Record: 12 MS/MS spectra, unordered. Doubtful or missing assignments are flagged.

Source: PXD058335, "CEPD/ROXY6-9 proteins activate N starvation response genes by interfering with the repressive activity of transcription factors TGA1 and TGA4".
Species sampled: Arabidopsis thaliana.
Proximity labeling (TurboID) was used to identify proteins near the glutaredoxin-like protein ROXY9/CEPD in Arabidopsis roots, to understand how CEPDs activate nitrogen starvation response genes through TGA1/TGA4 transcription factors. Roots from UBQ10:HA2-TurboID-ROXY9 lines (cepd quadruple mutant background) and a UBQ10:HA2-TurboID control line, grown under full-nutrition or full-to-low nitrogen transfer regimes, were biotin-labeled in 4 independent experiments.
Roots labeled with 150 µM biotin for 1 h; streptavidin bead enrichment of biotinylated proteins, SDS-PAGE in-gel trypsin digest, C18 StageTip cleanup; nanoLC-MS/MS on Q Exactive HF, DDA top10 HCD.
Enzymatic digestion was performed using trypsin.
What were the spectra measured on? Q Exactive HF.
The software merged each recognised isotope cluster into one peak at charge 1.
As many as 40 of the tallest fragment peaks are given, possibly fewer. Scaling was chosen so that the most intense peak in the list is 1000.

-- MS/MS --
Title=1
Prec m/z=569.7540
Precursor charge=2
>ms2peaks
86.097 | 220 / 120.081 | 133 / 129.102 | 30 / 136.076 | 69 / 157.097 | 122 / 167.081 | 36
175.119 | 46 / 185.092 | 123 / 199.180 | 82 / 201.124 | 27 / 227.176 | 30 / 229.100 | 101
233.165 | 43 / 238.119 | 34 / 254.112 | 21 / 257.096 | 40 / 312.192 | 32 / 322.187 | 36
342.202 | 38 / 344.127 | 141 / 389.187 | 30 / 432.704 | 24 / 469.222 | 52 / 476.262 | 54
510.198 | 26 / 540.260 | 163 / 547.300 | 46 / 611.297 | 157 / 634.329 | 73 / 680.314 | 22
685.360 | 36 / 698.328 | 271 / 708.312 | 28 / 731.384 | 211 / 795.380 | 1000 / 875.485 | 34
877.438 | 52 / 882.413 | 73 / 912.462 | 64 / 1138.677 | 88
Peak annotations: 175.119 y1 | 322.187 y2 | 469.222 y3 | 540.260 y4 | 611.297 y5 | 698.328 y6 | 795.380 y7 | 882.413 y8 | 257.096 b2 | 344.127 b3 | 476.262 y4-CH4SO | 547.300 y5-CH4SO | 634.329 y6-CH4SO | 680.314 y6-H2O | 731.384 y7-CH4SO | 389.187 y7-H2O++ | 432.704 y8-H2O++ | 510.198 b5-H2O | 229.100 a2 | 157.097 internal SP-CO | 167.081 internal SP-H2O | 185.092 internal SP | 201.124 internal IS | 86.097 imm(L/I) | 120.081 imm(F)
Shortlist:
#1 C[Pyro-carbamidomethyl]ISPSAAM[Oxidation]FR, probability 0.75
Precursor neutral mass: 1137.493 Da

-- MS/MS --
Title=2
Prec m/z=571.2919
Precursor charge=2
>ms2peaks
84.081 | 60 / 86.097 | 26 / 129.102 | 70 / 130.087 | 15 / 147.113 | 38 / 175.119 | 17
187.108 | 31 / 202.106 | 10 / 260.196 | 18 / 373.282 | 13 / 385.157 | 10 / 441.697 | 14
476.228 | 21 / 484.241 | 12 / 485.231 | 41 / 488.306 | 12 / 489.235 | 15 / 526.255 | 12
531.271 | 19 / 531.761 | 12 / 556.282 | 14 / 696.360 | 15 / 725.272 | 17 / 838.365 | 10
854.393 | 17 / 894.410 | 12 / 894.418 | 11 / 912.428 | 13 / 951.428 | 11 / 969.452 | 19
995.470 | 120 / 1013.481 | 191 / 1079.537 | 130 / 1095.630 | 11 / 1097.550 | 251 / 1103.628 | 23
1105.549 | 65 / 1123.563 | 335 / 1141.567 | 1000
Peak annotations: 147.113 y1 | 260.196 y2 | 373.282 y3 | 526.255 y4 | 696.360 y6 | 912.428 y8 | 1013.481 y9 | 385.157 b7++ | 441.697 b8++ | 995.470 b9 | 129.102 y1-H2O | 130.087 y1-NH3 | 894.418 y8-H2O | 489.235 b9-H2O++ | 84.081 imm(K-NH3) | 86.097 imm(L/I)
Shortlist:
#1 KTSEAVDILK plus a calcium ion in place of two protons (+37.947 Da), site not determined, probability 0.90
Precursor neutral mass: 1140.569 Da

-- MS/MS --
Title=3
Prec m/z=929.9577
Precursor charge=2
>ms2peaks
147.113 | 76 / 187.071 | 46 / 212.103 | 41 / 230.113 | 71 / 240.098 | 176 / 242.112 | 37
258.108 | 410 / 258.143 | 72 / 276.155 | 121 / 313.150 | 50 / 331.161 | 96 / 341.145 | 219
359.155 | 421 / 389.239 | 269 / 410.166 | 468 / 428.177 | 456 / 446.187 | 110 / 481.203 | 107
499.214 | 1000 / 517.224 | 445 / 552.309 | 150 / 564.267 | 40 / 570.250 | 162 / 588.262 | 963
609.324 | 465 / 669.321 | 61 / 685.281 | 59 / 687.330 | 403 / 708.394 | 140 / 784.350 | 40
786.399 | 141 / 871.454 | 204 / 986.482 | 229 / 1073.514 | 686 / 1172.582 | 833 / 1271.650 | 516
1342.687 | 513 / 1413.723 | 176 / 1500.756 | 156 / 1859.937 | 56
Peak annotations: 147.113 y1 | 276.155 y2 | 389.239 y3 | 609.324 y5 | 708.394 y6 | 871.454 y7 | 986.482 y8 | 1073.514 y9 | 1172.582 y10 | 1271.650 y11 | 1342.687 y12 | 1413.723 y13 | 1500.756 y14 | 187.071 b2 | 258.108 b3 | 359.155 b4 | 446.187 b5 | 517.224 b6 | 588.262 b7 | 687.330 b8 | 786.399 b9 | 258.143 y2-H2O | 240.098 b3-H2O | 341.145 b4-H2O | 428.177 b5-H2O | 499.214 b6-H2O | 570.250 b7-H2O | 669.321 b8-H2O | 230.113 a3 | 331.161 a4
Shortlist:
#1 [Formyl]-ASATSAAVVSDYVGYLEK, probability 0.55
#2 AS[Formyl]ATSAAVVSDYVGYLEK, probability 0.30
Precursor neutral mass: 1857.901 Da

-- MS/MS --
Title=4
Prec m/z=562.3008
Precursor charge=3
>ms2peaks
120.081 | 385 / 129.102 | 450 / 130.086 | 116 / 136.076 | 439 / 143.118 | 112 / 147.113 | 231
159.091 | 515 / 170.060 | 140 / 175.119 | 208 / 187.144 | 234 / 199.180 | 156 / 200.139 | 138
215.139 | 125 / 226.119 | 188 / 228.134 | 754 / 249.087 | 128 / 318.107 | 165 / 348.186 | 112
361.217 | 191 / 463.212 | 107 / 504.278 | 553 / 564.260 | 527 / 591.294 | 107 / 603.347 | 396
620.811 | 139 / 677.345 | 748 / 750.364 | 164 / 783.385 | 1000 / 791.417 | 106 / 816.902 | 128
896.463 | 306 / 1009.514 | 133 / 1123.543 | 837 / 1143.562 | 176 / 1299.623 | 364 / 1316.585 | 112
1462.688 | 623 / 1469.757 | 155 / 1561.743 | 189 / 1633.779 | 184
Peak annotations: 147.113 y1 | 348.186 y3 | 463.212 y4 | 564.260 y5 | 677.345 y6 | 591.294 b5 | 791.417 b7 | 129.102 y1-H2O | 130.086 y1-NH3 | 120.081 imm(F)
Shortlist:
#1 M[Oxidation]FKPALSTIITDNSK with an M+3 precursor, probability 0.90
#2 MFKP[Oxidation]ALSTIITDNSK with an M+3 precursor, probability 0.05
Source protein: CBS domain-containing protein CBSCBSPB3 (CBSCBSPB3, Q9LF97)
Residues: 226-240
Protein's organism: Arabidopsis thaliana
Precursor neutral mass: 1683.881 Da (M+3 peak)
Stretches of unproven order: M1-A5, L6-S7, T8-I9, N13-S14

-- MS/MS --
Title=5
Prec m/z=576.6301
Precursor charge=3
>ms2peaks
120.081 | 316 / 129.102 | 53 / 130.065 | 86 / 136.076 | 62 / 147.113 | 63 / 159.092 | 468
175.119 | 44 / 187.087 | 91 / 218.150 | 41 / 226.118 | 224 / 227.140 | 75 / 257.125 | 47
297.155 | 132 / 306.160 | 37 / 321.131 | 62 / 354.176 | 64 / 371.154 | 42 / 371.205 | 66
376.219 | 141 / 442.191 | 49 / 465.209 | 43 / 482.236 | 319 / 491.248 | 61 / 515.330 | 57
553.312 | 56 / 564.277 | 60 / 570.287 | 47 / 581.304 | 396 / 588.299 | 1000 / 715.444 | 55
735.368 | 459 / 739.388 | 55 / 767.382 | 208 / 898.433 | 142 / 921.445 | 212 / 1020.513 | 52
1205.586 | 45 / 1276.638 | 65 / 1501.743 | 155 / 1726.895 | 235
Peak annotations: 147.113 y1 | 218.150 y2 | 376.219 y4 | 491.248 y5 | 588.299 y6 | 735.368 y7 | 921.445 y8 | 1020.513 y9 | 1205.586 y11 | 1276.638 y12 | 1501.743 y14 | 227.140 b2 | 129.102 y1-H2O | 570.287 y6-H2O | 226.118 internal PQ | 257.125 internal QAG | 297.155 internal PQA | 354.176 internal PQAG | 371.154 internal PDSA | 442.191 internal PDSAA | 482.236 internal PQAGQ | 581.304 internal PQAGQV | 120.081 imm(F) | 159.092 imm(W)
Shortlist:
#1 [Formyl]-VVPQAGQVWFPDSAAK, probability 0.85
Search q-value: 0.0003
Precursor neutral mass: 1726.868 Da
Stretches of unproven order: V1-V2, P3-Q4, G6-Q7, S13-A14

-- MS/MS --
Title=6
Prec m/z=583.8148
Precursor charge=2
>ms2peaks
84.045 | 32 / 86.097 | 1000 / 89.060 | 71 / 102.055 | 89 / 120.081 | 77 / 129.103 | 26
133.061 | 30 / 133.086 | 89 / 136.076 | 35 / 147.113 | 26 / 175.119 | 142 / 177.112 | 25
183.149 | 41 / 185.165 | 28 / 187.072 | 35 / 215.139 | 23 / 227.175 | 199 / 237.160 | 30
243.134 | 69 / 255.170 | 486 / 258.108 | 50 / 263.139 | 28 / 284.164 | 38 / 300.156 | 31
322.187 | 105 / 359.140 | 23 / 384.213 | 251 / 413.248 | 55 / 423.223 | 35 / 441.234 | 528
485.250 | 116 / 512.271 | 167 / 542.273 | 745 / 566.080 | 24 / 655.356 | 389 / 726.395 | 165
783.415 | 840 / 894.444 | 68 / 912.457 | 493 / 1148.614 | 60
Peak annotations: 175.119 y1 | 322.187 y2 | 485.250 y3 | 542.273 y4 | 655.356 y5 | 726.395 y6 | 783.415 y7 | 912.457 y8 | 255.170 b2 | 384.213 b3 | 441.234 b4 | 512.271 b5 | 894.444 y8-H2O | 237.160 b2-H2O | 423.223 b4-H2O | 227.175 a2 | 187.072 internal EG | 215.139 internal IE-CO | 243.134 internal IE | 258.108 internal EGA | 300.156 internal IEG | 84.045 imm(E-H2O) | 86.097 imm(L/I) | 102.055 imm(E) | 120.081 imm(F) | 136.076 imm(Y)
Shortlist:
#1 [Formyl]-LIEGALGYFR, probability 0.90
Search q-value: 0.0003
Precursor neutral mass: 1165.615 Da
Stretches of unproven order: L1-I2

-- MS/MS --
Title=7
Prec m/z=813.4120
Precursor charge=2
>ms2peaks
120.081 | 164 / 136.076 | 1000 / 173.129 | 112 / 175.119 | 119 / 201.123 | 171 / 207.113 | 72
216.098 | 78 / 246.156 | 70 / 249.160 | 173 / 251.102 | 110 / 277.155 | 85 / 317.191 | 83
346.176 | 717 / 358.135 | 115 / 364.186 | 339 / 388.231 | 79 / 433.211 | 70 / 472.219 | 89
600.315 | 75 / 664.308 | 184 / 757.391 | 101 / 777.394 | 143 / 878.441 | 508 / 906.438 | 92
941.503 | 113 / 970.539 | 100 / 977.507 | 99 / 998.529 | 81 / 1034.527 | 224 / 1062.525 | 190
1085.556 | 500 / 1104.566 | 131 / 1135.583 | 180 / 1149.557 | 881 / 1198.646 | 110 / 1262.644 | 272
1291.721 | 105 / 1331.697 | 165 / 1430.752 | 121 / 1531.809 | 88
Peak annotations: 175.119 y1 | 246.156 y2 | 317.191 y3 | 388.231 y4 | 664.308 y6 | 777.394 y7 | 878.441 y8 | 977.507 y9 | 1034.527 y10 | 1149.557 y11 | 1262.644 y12 | 201.123 b2 | 364.186 b3 | 1085.556 y11-CH4SO | 1198.646 y12-CH4SO | 346.176 b3-H2O | 173.129 a2 | 249.160 internal YL-CO | 251.102 internal SY | 277.155 internal YL | 136.076 imm(Y)
Shortlist:
#1 LSYLS[Formyl]GVTIM[Oxidation]EAAAR, probability 0.90
Precursor neutral mass: 1624.809 Da
Stretches of unproven order: L1-S2, M10-E11

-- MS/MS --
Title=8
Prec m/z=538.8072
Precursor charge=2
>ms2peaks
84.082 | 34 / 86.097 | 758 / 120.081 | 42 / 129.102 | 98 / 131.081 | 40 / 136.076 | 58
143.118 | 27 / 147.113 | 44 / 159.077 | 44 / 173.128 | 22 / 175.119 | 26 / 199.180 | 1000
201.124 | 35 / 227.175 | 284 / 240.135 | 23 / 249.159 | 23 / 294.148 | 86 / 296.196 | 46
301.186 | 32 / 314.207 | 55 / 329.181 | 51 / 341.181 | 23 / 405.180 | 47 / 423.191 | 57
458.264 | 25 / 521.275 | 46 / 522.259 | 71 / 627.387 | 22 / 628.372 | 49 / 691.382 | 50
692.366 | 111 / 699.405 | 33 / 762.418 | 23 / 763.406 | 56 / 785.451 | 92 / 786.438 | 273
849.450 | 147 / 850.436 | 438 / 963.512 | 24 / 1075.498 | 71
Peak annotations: 147.113 y1 | 294.148 y2 | 423.191 y3 | 522.259 y4 | 692.366 y6 | 763.406 y7 | 850.436 y8 | 963.512 y9 | 227.175 b2 | 314.207 b3 | 129.102 y1-H2O | 405.180 y3-H2O | 458.264 y4-CH4SO | 699.405 y7-CH4SO | 786.438 y8-CH4SO | 296.196 b3-H2O | 199.180 a2 | 131.081 internal SA-CO | 159.077 internal SA | 173.128 internal IS-CO | 201.124 internal IS | 329.181 internal ISAG | 84.082 imm(K-NH3) | 86.097 imm(L/I)
Shortlist:
#1 LISAGIVQ[Deamidated]M[Oxidation]K, probability 0.90
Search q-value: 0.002
Precursor neutral mass: 1075.600 Da
Stretches of unproven order: G5-I6

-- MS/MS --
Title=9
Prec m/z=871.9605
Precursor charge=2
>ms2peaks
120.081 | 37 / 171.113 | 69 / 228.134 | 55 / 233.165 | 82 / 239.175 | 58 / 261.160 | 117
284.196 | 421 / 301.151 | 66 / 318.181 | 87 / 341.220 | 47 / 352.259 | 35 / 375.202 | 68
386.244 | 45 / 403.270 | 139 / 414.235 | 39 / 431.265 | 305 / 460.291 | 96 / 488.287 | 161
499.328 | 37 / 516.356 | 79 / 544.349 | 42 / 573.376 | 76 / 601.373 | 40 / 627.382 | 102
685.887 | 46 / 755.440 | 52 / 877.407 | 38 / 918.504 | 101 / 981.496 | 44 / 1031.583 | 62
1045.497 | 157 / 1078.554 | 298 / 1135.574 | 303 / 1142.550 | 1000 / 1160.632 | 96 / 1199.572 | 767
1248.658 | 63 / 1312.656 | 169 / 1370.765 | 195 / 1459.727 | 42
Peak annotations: 301.151 y3 | 414.235 y4 | 877.407 y9 | 1045.497 y11 | 1142.550 y12 | 1199.572 y13 | 1312.656 y14 | 1459.727 y15 | 171.113 b2 | 284.196 b3 | 431.265 b4 | 544.349 b5 | 601.373 b6 | 981.496 y11-CH4SO | 1078.554 y12-CH4SO | 1135.574 y13-CH4SO | 1248.658 y14-CH4SO | 403.270 a4 | 516.356 a5 | 573.376 a6 | 233.165 internal IF-CO | 261.160 internal IF | 318.181 internal FLG | 120.081 imm(F)
Shortlist:
#1 GIIFLGPPASSM[Oxidation]AALGD[Dehydrated]K, probability 0.85
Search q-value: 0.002
Precursor neutral mass: 1741.906 Da
Stretches of unproven order: G1-I2, P8-A9, S10-A14, G16-K18

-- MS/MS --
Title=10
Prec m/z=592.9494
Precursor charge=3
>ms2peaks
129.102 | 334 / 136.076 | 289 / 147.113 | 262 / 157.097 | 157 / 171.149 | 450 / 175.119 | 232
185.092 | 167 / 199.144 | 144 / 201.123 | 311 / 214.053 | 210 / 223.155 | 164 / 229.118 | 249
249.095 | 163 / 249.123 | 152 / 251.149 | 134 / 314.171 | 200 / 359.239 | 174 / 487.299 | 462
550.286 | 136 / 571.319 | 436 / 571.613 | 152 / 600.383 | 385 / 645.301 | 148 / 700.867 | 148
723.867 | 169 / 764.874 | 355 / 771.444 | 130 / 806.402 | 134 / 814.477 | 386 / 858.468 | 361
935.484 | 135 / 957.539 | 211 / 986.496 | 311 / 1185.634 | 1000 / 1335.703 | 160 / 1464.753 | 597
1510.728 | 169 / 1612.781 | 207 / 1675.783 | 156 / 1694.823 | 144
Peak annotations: 175.119 y1 | 359.239 y3 | 487.299 y4 | 600.383 y5 | 814.477 y7 | 764.874 y12++ | 1675.783 y13 | 1510.728 y12-H2O | 185.092 b2-CH4SO | 571.613 precursor-CH4SO+++ | 136.076 imm(Y)
Shortlist:
#1 TM[Oxidation]EMM[Dioxidation]YKDVIQALR, probability 0.45
#2 TM[Oxidation]EM[Dioxidation]MYKDVIQALR, probability 0.45
Precursor neutral mass: 1775.826 Da

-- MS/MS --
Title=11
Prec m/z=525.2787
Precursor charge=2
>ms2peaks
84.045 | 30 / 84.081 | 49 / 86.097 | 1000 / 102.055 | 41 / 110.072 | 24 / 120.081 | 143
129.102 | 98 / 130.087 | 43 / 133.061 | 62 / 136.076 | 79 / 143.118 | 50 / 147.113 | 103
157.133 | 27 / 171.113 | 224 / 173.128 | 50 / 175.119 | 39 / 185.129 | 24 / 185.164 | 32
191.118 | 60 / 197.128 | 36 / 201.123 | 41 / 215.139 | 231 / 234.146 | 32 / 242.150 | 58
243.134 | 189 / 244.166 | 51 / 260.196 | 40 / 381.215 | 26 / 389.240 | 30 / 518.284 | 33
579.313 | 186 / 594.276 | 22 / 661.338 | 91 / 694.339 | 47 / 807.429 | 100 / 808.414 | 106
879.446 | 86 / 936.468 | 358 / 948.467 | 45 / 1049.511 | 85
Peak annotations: 147.113 y1 | 260.196 y2 | 389.240 y3 | 518.284 y4 | 661.338 y5 | 808.414 y6 | 879.446 y7 | 936.468 y8 | 171.113 b2 | 242.150 b3 | 129.102 y1-H2O | 130.087 y1-NH3 | 143.118 a2 | 215.139 internal EL-CO | 243.134 internal EL | 84.045 imm(E-H2O) | 84.081 imm(K-NH3) | 86.097 imm(L/I) | 102.055 imm(E) | 120.081 imm(F)
Shortlist:
#1 IGAFE[Methyl]EELK, probability 0.85
#2 IGAFEE[Methyl]ELK, probability 0.05
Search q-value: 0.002
Precursor neutral mass: 1048.543 Da
Stretches of unproven order: none

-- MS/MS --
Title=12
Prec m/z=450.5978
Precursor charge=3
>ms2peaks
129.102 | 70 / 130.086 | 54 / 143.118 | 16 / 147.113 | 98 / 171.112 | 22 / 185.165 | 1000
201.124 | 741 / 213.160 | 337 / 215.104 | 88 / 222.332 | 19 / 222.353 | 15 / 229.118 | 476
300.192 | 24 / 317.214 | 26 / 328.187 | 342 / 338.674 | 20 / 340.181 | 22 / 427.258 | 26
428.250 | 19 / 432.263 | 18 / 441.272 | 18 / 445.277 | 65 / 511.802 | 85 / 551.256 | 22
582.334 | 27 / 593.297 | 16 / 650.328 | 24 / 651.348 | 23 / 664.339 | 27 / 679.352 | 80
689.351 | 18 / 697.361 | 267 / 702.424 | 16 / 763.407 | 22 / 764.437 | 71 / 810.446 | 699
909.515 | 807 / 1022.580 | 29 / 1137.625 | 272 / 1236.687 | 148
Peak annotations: 147.113 y1 | 317.214 y3 | 445.277 y4 | 582.334 y5 | 697.361 y6 | 810.446 y7 | 909.515 y8 | 511.802 y9++ | 1137.625 y10 | 1236.687 y11 | 213.160 b2 | 328.187 b3 | 441.272 b4 | 129.102 y1-H2O | 130.086 y1-NH3 | 428.250 y4-NH3 | 679.352 y6-H2O | 340.181 y6-H2O++ | 185.165 a2 | 300.192 a3 | 143.118 internal GI-CO | 171.112 internal GI | 201.124 internal DI-CO | 215.104 internal VD | 229.118 internal DI
Shortlist:
#1 IVDIVLS[Formyl]HQGIK, probability 0.90
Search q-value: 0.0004
Precursor neutral mass: 1348.772 Da
Stretches of unproven order: G10-I11